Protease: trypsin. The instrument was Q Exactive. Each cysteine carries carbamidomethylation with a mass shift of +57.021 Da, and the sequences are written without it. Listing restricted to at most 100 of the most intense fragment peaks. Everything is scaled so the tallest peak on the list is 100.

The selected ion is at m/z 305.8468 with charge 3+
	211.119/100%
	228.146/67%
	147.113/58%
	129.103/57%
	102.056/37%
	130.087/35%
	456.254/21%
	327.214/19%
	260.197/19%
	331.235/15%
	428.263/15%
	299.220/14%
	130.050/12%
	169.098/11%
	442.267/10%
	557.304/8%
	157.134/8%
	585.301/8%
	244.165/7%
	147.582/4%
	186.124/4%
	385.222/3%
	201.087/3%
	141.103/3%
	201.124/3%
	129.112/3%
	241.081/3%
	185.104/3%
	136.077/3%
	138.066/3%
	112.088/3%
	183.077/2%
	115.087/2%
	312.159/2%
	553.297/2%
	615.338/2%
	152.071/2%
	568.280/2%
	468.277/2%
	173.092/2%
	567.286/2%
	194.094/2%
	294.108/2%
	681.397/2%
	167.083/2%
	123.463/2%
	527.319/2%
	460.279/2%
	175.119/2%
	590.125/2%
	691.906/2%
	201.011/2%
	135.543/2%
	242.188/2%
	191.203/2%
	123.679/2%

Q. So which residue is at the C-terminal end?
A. Lysine [K].

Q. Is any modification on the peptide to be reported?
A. None to report.

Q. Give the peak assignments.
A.
mz,ion
102.056,imm E
112.088,imm R-NH3
129.103,y1-H2O
129.112,imm R
130.087,y1-NH3
147.113,y1
173.092,int EA-CO
183.077,int EA-H2O
201.087,int EA
211.119,b2-NH3
228.146,b2
242.188,y2-H2O
260.197,y2
299.220,a3
327.214,b3
331.235,y3
385.222,int RVE
428.263,a4
442.267,y4-H2O
456.254,b4
460.279,y4
557.304,a5
567.286,b5-H2O
585.301,b5

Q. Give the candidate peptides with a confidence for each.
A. ARVEEALK (0.99)

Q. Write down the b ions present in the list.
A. b2, b3, b4 and b5.

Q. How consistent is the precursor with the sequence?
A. Calc. m/z 305.8468, error 0.0 ppm.

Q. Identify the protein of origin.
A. Fructose-bisphosphate aldolase (fba, P53444), residues 347 to 354.

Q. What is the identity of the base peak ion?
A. m/z 211.119 = b2-NH3; the first 2 residues (AR), charge 1+ after loss of ammonia.